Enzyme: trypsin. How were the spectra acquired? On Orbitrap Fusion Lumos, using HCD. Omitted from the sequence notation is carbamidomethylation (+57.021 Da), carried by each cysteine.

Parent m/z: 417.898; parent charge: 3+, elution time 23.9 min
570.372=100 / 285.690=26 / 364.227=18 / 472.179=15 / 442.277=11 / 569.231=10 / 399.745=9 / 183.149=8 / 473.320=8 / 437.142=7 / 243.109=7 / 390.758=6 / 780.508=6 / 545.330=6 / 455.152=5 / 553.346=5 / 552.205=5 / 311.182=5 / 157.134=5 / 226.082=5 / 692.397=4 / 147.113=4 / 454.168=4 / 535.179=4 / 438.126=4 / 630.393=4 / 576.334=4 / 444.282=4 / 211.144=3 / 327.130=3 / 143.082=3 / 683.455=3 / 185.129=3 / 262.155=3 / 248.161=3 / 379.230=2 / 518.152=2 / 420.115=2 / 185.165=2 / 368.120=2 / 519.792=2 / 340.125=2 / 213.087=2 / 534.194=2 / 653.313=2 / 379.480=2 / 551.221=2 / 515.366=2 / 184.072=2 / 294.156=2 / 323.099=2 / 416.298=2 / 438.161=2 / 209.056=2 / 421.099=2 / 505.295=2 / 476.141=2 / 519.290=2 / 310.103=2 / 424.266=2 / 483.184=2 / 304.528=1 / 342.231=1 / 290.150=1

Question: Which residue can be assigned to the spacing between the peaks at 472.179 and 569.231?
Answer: The gap is 97.052, which matches proline (P), residue mass 97.053.

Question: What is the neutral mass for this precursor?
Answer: 1250.672 Da, from (m/z − 1.00728) × 3.

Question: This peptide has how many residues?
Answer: Peptide length = 11 residues.

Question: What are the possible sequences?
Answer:
- NQNDPLPGRIK [99%]

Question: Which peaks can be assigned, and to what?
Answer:
570.372: y5
285.690: y5++
472.179: b4
569.231: b5
183.149: PL-CO internal
473.320: y4
243.109: b2
390.758: y7++
780.508: y7
455.152: b4-NH3
553.346: y5-NH3
552.205: b5-NH3
311.182: PGR internal
226.082: b2-NH3
147.113: y1
454.168: b4-H2O
211.144: PL internal
327.130: NDP internal
683.455: y6
340.125: b3-NH3
213.087: DP internal
551.221: b5-H2O
416.298: y3
505.295: y9++
424.266: LPGR internal
342.231: y6++

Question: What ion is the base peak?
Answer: m/z 570.372 is assigned as y5, that is, the last 5 residues (PGRIK), charge 1+.

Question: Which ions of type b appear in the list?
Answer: b2, b4 and b5.